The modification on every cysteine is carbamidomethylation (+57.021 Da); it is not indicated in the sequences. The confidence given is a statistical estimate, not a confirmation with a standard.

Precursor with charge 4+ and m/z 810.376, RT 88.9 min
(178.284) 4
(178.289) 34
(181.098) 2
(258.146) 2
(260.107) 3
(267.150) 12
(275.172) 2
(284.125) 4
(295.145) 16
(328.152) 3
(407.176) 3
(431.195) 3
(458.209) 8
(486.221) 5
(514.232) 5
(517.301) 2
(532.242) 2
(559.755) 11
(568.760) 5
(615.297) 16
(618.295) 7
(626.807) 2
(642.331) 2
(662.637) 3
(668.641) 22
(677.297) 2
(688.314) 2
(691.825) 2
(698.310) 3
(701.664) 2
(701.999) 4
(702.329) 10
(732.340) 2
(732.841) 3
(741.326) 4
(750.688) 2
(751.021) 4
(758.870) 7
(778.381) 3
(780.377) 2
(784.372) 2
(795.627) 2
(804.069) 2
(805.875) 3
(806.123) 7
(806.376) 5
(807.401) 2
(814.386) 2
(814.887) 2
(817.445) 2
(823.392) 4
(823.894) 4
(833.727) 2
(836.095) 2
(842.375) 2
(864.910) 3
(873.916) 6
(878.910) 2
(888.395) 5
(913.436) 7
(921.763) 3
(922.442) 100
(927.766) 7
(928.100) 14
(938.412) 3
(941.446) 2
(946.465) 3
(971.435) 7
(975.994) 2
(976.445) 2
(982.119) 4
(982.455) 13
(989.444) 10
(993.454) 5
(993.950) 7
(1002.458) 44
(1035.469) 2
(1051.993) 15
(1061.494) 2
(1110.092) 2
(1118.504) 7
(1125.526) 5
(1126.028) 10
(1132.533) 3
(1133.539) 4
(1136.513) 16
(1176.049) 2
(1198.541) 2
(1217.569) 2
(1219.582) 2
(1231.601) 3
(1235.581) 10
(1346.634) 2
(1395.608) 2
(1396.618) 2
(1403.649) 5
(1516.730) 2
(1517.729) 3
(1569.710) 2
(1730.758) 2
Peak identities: [(275.172, "y2 +QK"), (517.301, "y4 +EL"), (946.465, "y7 +HYE"), (1061.494, "y8 +D"), (1132.533, "y9 +A"), (1231.601, "y10 +V"), (1346.634, "y11 +D"), (1403.649, "y12 +G"), (702.329, "y12 2+"), (1516.730, "y13 +L"), (758.870, "y13 2+"), (823.392, "y14 2+ +E"), (873.916, "y15 2+ +T"), (922.442, "y16 2+ +P"), (615.297, "y16 3+"), (1002.458, "y17 2+ +C"), (668.641, "y17 3+"), (1051.993, "y18 2+ +V"), (701.664, "y18 3+"), (1125.526, "y19 2+ +F"), (750.688, "y19 3+"), (1176.049, "y20 2+ +T"), (784.372, "y20 3+"), (927.766, "y24 3+"), (982.119, "y25 3+ +Y"), (295.145, "b2 +FF"), (458.209, "b3 +Y"), (741.326, "b6 +PAD"), (888.395, "b7 +F"), (989.444, "b8 +T"), (1136.513, "b9 +F"), (1235.581, "b10 +V"), (1395.608, "b11 +C"), (258.146, "y2-NH3"), (814.386, "y14-H2O 2+"), (864.910, "y15-H2O 2+"), (913.436, "y16-H2O 2+"), (993.454, "y17-H2O 2+"), (993.950, "y17-NH3 2+"), (971.435, "b8-H2O"), (1118.504, "b9-H2O"), (1217.569, "b10-H2O"), (267.150, "a2"), (805.875, "parent-H2O 4+"), (806.123, "parent-NH3 4+"), (260.107, "internal VC"), (284.125, "internal PAD"), (328.152, "internal PTE"), (407.176, "internal FVC"), (431.195, "internal PADF"), (532.242, "internal PADFT"), (701.999, "y18 3+ isotope"), (751.021, "y19 3+ isotope"), (806.376, "parent-NH3 4+ isotope"), (814.887, "y14-H2O 2+ isotope"), (823.894, "y14 2+ isotope"), (928.100, "y24 3+ isotope"), (982.455, "y25 3+ isotope"), (1126.028, "y19 2+ isotope"), (1133.539, "y9 isotope"), (1396.618, "b11 isotope"), (1517.729, "y13 isotope")]
Leading candidate: FFYPADFTFVCPTELGDVADHYEELQK (99%)
Formula: C151H208N32O46S
Share of listed intensity explained: 78%
Cleavages seen: 19 of 26
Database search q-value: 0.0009
Protein match: Alkyl hydroperoxide reductase C (ahpC, P0AE10)
Protein positions: 37-63
Organism: Escherichia coli
Termini: one end was not made by the enzyme

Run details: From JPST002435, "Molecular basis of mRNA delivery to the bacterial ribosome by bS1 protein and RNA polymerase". Organism: Escherichia coli. Cleaved with trypsin. Peptides were fragmented with HCD and the spectra were recorded on Orbitrap Fusion Lumos.